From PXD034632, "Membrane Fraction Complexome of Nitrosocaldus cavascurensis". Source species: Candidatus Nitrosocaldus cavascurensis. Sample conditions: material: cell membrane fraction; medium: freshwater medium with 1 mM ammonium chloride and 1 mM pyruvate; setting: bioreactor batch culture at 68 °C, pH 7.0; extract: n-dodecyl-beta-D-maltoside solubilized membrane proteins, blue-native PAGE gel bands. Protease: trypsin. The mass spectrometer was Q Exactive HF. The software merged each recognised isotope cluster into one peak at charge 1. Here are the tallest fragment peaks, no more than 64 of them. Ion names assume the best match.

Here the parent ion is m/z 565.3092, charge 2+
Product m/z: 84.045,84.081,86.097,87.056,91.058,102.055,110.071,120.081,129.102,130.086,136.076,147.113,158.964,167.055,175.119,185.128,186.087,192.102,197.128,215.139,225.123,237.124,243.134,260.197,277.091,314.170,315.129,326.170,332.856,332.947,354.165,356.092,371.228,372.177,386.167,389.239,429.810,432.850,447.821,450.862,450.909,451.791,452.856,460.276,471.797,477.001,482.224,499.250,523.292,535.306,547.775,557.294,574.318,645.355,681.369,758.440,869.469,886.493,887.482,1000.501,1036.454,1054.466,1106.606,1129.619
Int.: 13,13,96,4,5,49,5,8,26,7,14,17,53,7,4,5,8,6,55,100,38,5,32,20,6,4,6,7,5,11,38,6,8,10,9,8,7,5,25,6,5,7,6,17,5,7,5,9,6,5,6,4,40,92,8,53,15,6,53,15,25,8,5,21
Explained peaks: y1 +K = 147.11, y2 +L = 260.20, y3 +E = 389.24, y4 +A = 460.28, y5 +N = 574.32, y6 +A = 645.36, y7 +L = 758.44, y8 +E = 887.48, b2 +EL = 243.13, b3 +E = 372.18, y1-H2O = 129.10, y1-NH3 = 130.09, y3-H2O = 371.23, y5-NH3 = 557.29, y8-H2O = 869.47, b2-H2O = 225.12, b3-H2O = 354.17, a1 = 102.06, a2 = 215.14, internal LA = 185.13, internal AN = 186.09, internal ELA = 314.17, internal NAE = 315.13, internal ANAE = 386.17, imm. E-H2O = 84.05, imm. K-NH3 = 84.08, imm. L/I = 86.10, imm. N = 87.06
Sequences that fit:
  ELELANAELK [0.99]
Elemental formula: C49H84N12O18
Intensity explained: 67%
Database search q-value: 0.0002
Protein match: Urea transporter SSS family fused to histidine kinase domain (NCAV_1003, A0A2K5ARA0)
Protein positions: 682-691
Precursor neutral mass: 1128.604 Da
Residues whose order the peaks leave open: E1-L2